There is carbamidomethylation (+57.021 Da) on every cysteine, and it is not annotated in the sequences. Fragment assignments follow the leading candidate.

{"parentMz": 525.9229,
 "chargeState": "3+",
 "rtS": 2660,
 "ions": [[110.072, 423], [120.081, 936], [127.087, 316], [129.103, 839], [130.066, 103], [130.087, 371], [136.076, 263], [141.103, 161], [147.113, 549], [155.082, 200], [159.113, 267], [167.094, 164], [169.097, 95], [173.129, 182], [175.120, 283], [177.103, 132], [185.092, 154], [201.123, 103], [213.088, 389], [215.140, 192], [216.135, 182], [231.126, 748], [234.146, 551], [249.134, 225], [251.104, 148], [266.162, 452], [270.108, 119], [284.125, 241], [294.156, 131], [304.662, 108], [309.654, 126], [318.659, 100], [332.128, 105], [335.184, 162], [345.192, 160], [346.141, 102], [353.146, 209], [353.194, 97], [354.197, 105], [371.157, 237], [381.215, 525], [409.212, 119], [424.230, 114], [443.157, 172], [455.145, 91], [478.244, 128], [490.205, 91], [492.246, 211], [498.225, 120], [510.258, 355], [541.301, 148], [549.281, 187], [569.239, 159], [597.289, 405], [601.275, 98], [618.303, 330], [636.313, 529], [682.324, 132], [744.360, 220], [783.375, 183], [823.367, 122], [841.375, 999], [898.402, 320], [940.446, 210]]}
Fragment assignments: 841.38 y(7), 120.08 F immonium, 129.10 y(1)-H2O, 234.15 y(2), 147.11 y(1), 636.31 b(6), 381.22 y(3), 266.16 b(2), 110.07 H immonium, 597.29 y(5), 213.09 internal PD, 130.09 y(1)-NH3, 510.26 y(4), 618.30 b(6)-H2O, 284.13 internal PDA, 371.16 internal PDAS, 249.13 b(2)-NH3, 744.36 y(6), 492.25 y(4)-H2O, 940.45 y(8), 549.28 b(5), 216.14 y(2)-H2O, 185.09 internal PD-CO, 478.24 b(4), 309.65 b(6)-H2O²⁺, 823.37 y(7)-H2O, 332.13 internal N[-17.0265]FS, 318.66 b(6)²⁺
Ranking:
1) KHPDASVN[-17.0265]FSEFSK: 0.40
2) something unlisted: 0.60

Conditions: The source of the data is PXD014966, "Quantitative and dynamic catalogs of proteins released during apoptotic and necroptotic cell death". Source organism: Homo sapiens. Conditions of this sample: time: 7 h; method: label-free. The digestion used trypsin. Ions fragmented via HCD.